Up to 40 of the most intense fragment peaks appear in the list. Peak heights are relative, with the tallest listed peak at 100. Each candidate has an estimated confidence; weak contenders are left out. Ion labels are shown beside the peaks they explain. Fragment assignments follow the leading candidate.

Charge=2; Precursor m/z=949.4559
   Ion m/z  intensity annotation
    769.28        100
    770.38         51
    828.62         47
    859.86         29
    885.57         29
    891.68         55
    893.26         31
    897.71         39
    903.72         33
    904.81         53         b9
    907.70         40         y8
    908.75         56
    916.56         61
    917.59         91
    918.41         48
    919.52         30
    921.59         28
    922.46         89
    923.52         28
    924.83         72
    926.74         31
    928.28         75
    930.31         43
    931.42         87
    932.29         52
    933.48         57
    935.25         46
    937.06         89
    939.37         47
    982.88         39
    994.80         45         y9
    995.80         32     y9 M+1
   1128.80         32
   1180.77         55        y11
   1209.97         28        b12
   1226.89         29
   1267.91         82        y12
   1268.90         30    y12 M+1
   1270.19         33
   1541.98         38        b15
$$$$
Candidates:
  ADALM[Oxidation]LSGESAM[Oxidation]GQFPLK (90%)
Mods: oxidation on M5 and oxidation on M12; Chemical formula: C81H132N20O28S2; Calculated mass: 1896.8961 Da; Precursor mass error: +0.6 ppm; Share of listed intensity explained: 20%; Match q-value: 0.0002

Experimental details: Origin (species): Selaginella moellendorffii. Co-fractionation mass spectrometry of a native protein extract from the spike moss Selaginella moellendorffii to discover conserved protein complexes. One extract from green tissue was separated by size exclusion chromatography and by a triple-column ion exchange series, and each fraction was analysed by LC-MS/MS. Native extract in Tris/NaCl/NP40 buffer; SEC or triple-column ion exchange (PolyWax, PolyWax, PolyCAT) HPLC fractionation; SP3 or ultrafiltration buffer exchange, reduction/alkylation, trypsin digest, C18 desalting; 75 min data-dependent LC-MS/MS on Orbitrap Fusion/Lumos. Recorded for this sample: run type: fraction series; material: green tissue; extract: native protein extract, size exclusion chromatography; fraction: SEC fraction 12. Protease for the digest: trypsin. Data acquired on Orbitrap Fusion Lumos. Low-resolution MS/MS; allow 0.5 m/z on fragment masses.